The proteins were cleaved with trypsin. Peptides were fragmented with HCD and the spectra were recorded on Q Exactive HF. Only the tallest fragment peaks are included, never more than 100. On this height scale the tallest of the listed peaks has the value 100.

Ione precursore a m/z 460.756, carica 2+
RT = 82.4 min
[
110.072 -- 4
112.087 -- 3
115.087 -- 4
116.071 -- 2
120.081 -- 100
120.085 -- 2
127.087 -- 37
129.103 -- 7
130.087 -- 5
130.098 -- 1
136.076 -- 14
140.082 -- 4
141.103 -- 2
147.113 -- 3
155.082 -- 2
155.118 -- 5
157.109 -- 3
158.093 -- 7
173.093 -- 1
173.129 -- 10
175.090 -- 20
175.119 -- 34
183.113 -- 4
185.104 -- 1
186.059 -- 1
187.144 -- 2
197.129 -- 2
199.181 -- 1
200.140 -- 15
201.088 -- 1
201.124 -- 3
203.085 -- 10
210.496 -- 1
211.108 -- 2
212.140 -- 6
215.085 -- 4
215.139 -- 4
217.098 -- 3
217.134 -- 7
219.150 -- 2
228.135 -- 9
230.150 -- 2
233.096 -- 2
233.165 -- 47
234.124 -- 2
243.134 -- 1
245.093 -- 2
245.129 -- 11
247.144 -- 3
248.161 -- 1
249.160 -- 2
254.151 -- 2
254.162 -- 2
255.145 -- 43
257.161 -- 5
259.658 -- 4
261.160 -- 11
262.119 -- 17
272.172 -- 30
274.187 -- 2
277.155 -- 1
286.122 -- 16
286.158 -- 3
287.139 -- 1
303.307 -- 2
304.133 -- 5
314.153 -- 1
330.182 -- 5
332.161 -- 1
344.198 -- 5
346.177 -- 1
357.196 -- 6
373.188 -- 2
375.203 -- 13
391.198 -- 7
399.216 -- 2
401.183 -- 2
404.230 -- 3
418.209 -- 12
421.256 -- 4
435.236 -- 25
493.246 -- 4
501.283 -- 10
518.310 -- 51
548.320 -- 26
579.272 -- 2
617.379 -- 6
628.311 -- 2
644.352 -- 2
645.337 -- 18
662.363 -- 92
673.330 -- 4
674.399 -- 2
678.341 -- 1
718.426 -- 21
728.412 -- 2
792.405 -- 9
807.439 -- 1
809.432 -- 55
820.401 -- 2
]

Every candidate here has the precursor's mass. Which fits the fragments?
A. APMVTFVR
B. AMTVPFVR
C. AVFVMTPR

B; AMTVPFVR.

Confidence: 99%
Annotation:
175.12 → y1
274.19 → y2
421.26 → y3
518.31 → y4
259.66 → y4²⁺
617.38 → y5
718.43 → y6
203.09 → b2
304.13 → b3
157.11 → y1-H2O
158.09 → y1-NH3
257.16 → y2-NH3
404.23 → y3-NH3
501.28 → y4-NH3
286.12 → b3-H2O
175.09 → a2
344.20 → internal VPF
112.09 → immonium R-NH3
120.08 → immonium F